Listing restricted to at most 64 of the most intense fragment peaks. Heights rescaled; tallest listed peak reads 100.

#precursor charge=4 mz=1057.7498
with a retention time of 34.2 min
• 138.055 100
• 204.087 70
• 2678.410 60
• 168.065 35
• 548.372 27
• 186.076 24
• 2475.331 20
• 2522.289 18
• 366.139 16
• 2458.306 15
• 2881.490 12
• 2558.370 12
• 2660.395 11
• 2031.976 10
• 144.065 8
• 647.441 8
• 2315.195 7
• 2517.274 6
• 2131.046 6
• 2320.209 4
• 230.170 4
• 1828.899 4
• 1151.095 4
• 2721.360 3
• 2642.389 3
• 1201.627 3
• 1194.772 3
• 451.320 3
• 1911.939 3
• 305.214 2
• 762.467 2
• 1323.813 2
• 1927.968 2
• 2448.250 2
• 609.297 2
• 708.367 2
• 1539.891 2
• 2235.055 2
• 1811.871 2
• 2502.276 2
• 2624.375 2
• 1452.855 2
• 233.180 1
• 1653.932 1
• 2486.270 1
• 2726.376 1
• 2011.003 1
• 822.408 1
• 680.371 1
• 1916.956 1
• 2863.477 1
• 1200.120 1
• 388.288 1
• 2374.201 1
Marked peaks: y1 (451.320), y2 (548.372), y3 (647.441), y4 (762.467), y5 (1194.772), y6 (1323.813), y7 (1452.855), y8 (1539.891), y9 (1653.932), b3 (609.297), b4 (708.367), b5 (822.408), b11 (1828.899), b12 (1927.968), b11-NH3 (1811.871), a4 (680.371), HexNAc fragment (138.055), HexNAc fragment (144.065), HexNAc-2H2O (168.065), HexNAc-H2O (186.076), HexNAc (204.087), HexHexNAc (366.139), Y0 (2475.331), Y1 (2678.410), Y2 (2881.490), tag ion (305.214)
Putative peptide: (tmtpro)-GSC(cam)VNNSEEK(tmtpro)DVPK(tmtpro) with an N-glycan of about 1753 Da, composition not settled [0.90]
Neutral mass: 4226.970 Da

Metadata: Sample source (organism): Rattus norvegicus. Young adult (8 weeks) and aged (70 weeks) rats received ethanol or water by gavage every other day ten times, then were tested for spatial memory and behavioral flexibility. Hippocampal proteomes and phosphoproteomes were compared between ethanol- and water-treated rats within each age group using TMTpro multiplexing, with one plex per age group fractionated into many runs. Recorded for this sample: material: hippocampus; time: young adult (8 weeks old at start); tmt mix: ethanol gavage and water gavage rats; fraction: 20. Protein digestion was performed with trypsin. These spectra were measured on Q Exactive HF.